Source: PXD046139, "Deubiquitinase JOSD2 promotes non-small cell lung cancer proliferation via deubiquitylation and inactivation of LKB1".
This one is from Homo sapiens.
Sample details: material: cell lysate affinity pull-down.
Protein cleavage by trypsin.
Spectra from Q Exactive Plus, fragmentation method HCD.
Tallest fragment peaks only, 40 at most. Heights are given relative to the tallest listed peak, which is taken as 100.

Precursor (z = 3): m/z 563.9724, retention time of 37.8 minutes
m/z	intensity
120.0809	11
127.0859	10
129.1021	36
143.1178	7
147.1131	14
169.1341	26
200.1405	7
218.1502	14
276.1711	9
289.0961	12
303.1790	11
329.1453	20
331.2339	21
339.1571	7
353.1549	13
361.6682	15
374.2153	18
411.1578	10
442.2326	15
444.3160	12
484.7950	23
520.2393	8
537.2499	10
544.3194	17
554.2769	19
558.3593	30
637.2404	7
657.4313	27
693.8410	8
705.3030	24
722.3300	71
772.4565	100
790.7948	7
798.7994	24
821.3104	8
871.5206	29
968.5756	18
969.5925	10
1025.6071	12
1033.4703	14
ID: KFTC[+57.0215]QGPVDVNILAK
Assignment confidence: 0.99
Formula: C75H124N20O22S
Theoretical neutral mass: 1688.8920 Da
Precursor mass error: +2.0 ppm
Intensity explained: 74%
Protein match: Slit homolog 2 protein (SLIT2, O94813)
Location: 904-918
Protein's organism: Homo sapiens
Observed mass: 1688.895 Da
Order not shown by the fragments: K1-F2, T3-C4
Fragment matches: y7 (772.4565), b6 (722.3300), y1-H2O (129.1021), y5 (558.3593), y8 (871.5206), y6 (657.4313), b6-NH3 (705.3030), y9++ (484.7950), y3 (331.2339), internal-DVN (329.1453), y9 (968.5756), b6++ (361.6682), internal-DVNI (442.2326), y1 (147.1131), y2 (218.1502), b9 (1033.4703), b6-NH3++ (353.1549), y4 (444.3160), internal-C[+57.0215]Q (289.0961), y10 (1025.6071), imm(F) (120.0809), b4 (537.2499), b2 (276.1711), y2-H2O (200.1405)